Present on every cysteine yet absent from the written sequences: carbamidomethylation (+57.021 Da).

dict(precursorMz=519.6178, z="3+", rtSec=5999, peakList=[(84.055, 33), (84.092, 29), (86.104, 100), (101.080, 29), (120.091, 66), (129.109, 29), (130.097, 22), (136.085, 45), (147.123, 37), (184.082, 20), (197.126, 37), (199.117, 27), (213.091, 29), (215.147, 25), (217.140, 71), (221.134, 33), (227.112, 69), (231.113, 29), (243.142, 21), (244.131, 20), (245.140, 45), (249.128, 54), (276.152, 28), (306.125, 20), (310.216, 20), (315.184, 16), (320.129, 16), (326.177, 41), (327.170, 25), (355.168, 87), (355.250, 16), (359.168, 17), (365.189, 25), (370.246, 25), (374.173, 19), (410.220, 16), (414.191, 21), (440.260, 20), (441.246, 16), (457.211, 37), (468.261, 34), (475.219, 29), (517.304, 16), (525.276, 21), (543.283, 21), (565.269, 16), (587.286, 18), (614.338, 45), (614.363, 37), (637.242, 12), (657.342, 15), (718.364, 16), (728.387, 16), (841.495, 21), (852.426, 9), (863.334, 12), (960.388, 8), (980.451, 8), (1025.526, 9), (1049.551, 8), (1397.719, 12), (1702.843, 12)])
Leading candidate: MLETLQLNPEQLK 99%
PTMs: none | Chemical formula: C68H117N17O22S | Calculated mass: 1555.8280 Da | Explained intensity: 27% | Backbone bonds with an ion: 7 of 12 | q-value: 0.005 | Measured neutral mass: 1555.832 Da | Order not fixed by the main ion series: M1-L2, L5-Q6, E10-K13
What each peak is: 355.17 = int. PEQ; 217.14 = a2; 227.11 = b2-H2O; 245.14 = b2; 457.21 = b4-H2O; 614.36 = y5; 475.22 = b4; 370.25 = y3-H2O; 841.50 = y7; 374.17 = b3; 517.30 = y4; 728.39 = y6

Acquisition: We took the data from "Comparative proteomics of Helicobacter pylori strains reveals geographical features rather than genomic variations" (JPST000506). Sample details: organism: Helicobacter pylori. The sample was digested using trypsin.